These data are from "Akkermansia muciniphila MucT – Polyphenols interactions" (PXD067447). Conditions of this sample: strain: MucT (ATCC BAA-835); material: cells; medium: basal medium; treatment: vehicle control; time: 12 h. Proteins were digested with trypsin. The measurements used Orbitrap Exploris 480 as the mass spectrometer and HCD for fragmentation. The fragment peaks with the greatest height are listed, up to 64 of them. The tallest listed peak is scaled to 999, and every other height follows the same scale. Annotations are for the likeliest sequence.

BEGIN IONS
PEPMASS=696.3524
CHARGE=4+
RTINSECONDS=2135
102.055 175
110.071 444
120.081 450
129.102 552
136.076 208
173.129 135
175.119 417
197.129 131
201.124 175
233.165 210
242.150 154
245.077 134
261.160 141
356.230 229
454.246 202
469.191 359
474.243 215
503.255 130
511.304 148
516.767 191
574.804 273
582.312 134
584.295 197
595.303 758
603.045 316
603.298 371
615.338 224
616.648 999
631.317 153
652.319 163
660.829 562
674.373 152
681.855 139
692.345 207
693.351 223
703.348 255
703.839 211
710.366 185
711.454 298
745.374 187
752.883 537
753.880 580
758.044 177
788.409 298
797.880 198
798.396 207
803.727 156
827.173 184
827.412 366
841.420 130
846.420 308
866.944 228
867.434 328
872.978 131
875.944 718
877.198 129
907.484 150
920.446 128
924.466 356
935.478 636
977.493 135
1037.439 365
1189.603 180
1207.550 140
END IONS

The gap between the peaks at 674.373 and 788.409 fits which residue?
Observed 114.036, residue mass 114.043, matched to asparagine (N).

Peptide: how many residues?
Length: 24 residues.

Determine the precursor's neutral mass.
The expression (m/z − 1.00728) × 4 evaluates to 2781.380 Da.

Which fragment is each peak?
y1 +R 175.119, y10(2+) 574.804, y12(2+) +GD 660.829, y13(2+) +V 710.366, y14(2+) +S 753.880, y15(2+) +F 827.412, y16(2+) +P 875.944, y16(3+) 584.295, y17(2+) +P 924.466, y17(3+) 616.648, y20(3+) +YNF 758.044, y21(3+) +H 803.727, y21(4+) 603.045, y22(3+) +L 841.420, y22(4+) 631.317, b2 +FI 261.160, b4 +LH 511.304, b5 +Y 674.373, b6 +N 788.409, b7 +F 935.478, b8(2+) +P 516.767, y12-NH3(2+) 652.319, y14-NH3(2+) 745.374, y16-H2O(2+) 866.944, y16-NH3(2+) 867.434, b3-H2O 356.230, a2 233.165, a7 907.484, Imm-H 110.071, Imm-F 120.081, Imm-Y 136.076, y21(4+) iso1 603.298

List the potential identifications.
FILHYNFPPFSVGDTGRFGGQNRR - 99%